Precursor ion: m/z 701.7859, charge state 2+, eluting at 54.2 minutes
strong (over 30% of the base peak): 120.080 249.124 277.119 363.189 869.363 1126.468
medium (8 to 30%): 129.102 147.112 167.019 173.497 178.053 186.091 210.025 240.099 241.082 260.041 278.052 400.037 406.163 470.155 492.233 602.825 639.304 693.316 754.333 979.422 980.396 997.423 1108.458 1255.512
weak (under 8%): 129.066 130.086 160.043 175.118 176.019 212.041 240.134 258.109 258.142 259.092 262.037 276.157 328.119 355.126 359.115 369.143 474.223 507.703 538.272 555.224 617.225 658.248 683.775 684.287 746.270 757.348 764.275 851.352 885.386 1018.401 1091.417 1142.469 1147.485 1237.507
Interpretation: FEEQDDFESEK, 0.99
Elemental formula: C60H83N13O26 | Calculated monoisotopic mass: 1401.5572 Da | Share of listed intensity explained: 69% | Precursor neutral mass: 1401.557 Da | Order taken from the database: none
Assigned peaks:
249.124	a2
120.080	imm(F)
277.119	b2
1126.468	y9
869.363	y7
363.189	y3
639.304	y5
754.333	y6
980.396	y8-NH3
997.423	y8
492.233	y4
1108.458	y9-H2O
147.112	y1
240.099	int(EQ-H2O)
129.102	y1-H2O
1255.512	y10
979.422	y8-H2O
406.163	b3
474.223	y4-H2O
276.157	y2
851.352	y7-H2O
1237.507	y10-H2O
258.109	int(EQ)
130.086	y1-NH3
746.270	b6-H2O
258.142	y2-H2O
764.275	b6
555.224	y9-NH3^2+

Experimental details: Species sampled: Mus musculus. The enzyme used for digestion was trypsin. Instrument: Orbitrap Fusion Lumos (fragmentation by HCD).